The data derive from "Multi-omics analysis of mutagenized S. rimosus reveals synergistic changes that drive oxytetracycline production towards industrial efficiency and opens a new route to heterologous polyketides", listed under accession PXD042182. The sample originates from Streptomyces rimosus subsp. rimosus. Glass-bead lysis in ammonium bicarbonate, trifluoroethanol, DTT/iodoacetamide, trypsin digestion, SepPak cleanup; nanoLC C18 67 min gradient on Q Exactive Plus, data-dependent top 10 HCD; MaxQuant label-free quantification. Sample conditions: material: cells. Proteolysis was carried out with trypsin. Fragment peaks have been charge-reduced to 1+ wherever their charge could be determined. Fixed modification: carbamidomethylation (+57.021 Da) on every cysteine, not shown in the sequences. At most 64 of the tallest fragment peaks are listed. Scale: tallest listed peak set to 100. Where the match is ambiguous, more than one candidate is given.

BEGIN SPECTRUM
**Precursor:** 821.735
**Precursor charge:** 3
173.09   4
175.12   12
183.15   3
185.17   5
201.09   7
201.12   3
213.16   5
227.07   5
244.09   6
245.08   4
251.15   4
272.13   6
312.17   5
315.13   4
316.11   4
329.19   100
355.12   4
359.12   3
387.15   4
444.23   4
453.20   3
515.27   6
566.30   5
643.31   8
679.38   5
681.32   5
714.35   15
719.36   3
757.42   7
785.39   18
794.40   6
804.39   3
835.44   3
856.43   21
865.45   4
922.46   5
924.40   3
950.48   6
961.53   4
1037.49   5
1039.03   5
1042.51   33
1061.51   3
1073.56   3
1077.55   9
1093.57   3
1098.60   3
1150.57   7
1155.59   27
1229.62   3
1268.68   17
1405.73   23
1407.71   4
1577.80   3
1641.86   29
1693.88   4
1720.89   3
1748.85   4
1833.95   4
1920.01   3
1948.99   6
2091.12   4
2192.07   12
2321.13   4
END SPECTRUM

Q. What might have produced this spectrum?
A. {"AAEDGADLDTVHLLWAAAQADPGR": 0.99}

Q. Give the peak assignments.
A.
int AE-CO: 173.09
y1: 175.12
int AE: 201.09
int TV: 201.12
int ED-H2O: 227.07
int DGA: 244.09
int ED: 245.08
int HL: 251.15
b3: 272.13
y3-NH3: 312.17
int QAD: 315.13
int AED: 316.11
y3: 329.19
int DGAD: 359.12
b4: 387.15
y4: 444.23
y5: 515.27
y6: 643.31
y7: 714.35
y8: 785.39
b15^2+: 804.39
y9: 856.43
y20^2+: 1039.03
y10: 1042.51
y11: 1155.59
y12: 1268.68
y13: 1405.73
y16: 1720.89
y17: 1833.95
y18: 1948.99
y21: 2192.07
y22: 2321.13

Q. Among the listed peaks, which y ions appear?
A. y1, y3, y4, y5, y6, y7, y8, y9, y10, y11, y12, y13, y16, y17, y18, y20, y21 and y22.

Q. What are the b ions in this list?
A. b3, b4 and b15.